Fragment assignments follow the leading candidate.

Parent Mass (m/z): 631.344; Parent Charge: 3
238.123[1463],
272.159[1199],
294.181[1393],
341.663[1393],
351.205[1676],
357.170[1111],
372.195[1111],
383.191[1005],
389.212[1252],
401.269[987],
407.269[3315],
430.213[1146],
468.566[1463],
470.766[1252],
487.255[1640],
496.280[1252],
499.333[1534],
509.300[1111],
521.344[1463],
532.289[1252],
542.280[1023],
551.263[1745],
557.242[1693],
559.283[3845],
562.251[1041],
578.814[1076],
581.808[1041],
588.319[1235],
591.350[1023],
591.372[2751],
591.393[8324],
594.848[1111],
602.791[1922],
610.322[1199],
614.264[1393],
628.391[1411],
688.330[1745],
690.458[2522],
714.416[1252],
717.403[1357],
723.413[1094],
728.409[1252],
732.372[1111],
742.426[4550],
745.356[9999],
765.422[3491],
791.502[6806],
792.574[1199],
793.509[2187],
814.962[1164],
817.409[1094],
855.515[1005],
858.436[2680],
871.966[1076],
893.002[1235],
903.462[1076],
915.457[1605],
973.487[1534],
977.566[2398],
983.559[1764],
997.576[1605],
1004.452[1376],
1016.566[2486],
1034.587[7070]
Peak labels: 294.18 y2, 407.27 y3, 591.39 y5, 690.46 y6, 791.50 y7, 977.57 y9, 1034.59 y10, 559.28 b5, 688.33 b6, 745.36 b7, 858.44 b8, 915.46 b9, 551.26 b11^2, 1016.57 y10-H2O, 272.16 int TVA
Best hit: KAMDIEGLGGETVALLFK
Estimated probability: 99%
Also possible: none found
Formula: C85H142N20O26S
Calculated monoisotopic mass: 1891.0125 Da
Matched intensity: 45%
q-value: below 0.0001
Species: Flavobacterium johnsoniae
Precursor neutral mass: 1891.010 Da

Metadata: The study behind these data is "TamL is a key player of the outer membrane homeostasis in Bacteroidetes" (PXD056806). The analysed material came from Flavobacterium johnsoniae. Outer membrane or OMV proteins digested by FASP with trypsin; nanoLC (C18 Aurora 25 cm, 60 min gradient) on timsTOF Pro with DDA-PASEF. Protein digestion was performed with trypsin. Note that the instrument was timsTOF Pro.